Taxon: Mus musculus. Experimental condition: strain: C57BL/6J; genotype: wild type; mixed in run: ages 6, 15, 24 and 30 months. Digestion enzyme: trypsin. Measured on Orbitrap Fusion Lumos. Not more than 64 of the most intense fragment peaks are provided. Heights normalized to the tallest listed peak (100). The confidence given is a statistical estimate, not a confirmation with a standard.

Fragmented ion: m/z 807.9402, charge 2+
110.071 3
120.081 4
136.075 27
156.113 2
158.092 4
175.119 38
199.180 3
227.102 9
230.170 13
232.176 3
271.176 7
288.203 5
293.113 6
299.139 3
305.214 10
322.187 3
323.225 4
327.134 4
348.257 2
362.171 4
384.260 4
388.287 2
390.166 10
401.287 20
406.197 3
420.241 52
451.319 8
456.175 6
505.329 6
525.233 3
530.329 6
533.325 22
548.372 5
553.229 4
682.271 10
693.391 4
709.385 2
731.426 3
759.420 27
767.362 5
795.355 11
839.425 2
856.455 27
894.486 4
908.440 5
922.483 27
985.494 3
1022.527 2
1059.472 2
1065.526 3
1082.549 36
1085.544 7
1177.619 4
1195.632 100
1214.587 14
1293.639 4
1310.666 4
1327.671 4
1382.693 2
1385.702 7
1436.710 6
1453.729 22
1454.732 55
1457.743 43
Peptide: [TMTpro]-DLPEYYELIR
Confidence in the match: 99%
Formula: C69[13C]7H116N14[15N]2O22; Monoisotopic mass: 1613.8626 Da; Error: +2.0 ppm; Bond coverage: 9 of 9; Protein's organism: Mus musculus; Precursor neutral mass: 1613.866 Da; Order not fixed by the main ion series: none
Matched peaks:
y1 175.119
y2 288.203
y3 401.287
y4 530.329
y5 693.391
y6 856.455
y7 985.494
y8 1082.549
y9 1195.632
b1 420.241
b2 533.325
b4 759.420
b5 922.483
b6 1085.544
b7 1214.587
b8 1327.671
y1-NH3 158.092
y2-NH3 271.176
y3-NH3 384.260
y6-NH3 839.425
y8-NH3 1065.526
y9-H2O 1177.619
a2 505.329
a4 731.426
a5 894.486
int PE 227.102
int EY 293.113
int YY-CO 299.139
int YY 327.134
int PEY 390.166
int YEL 406.197
int EYY 456.175
int PEYY 553.229
int PEYYE 682.271
int PEYYEL 795.355
immonium Y 136.075
intact tag 305.214